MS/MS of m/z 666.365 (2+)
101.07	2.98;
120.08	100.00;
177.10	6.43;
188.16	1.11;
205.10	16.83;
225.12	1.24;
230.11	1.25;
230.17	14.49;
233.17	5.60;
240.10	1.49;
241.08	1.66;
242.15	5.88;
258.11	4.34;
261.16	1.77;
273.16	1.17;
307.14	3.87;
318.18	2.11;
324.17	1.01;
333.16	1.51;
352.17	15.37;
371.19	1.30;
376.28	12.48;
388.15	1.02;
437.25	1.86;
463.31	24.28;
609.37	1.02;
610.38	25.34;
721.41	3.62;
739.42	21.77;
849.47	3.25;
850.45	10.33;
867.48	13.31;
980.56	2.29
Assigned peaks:
376.28	y1
463.31	y2
610.38	y3
739.42	y4
867.48	y5
980.56	y6
205.10	b2
352.17	b3
721.41	y4-H2O
849.47	y5-H2O
850.45	y5-NH3
177.10	a2
324.17	a3
230.11	int QE-CO
233.17	int FL-CO
240.10	int QE-H2O
242.15	int LQ
258.11	int QE
261.16	int FL
318.18	int GFL
371.19	int LQE
101.07	imm(Q)
120.08	imm(F)
230.17	whole tag
Best match: FGFLQEFSK[+229.1629] [99%]
PTMs: a TMT 6/10/11-plex tag on K9
Formula: C62[13C]4H95N12[15N]O16
Monoisotopic mass: 1330.7124 Da
Backbone bonds with an ion: 7 of 8
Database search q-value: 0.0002
Species: Mus musculus
Order not fixed by the main ion series: F1-G2

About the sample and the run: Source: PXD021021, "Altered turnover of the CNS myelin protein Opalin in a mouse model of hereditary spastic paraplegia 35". Material from Mus musculus was analysed. Recorded for this sample: material: brain myelin; mixed conditions: wild type and FA2H knockout at 6, 13 and 17 months. The protein sample was treated with trypsin for digestion. MS/MS acquired on LTQ Orbitrap Velos. Peaks come from MaxQuant's processed lists, in which most multiply charged fragments are given as 1+.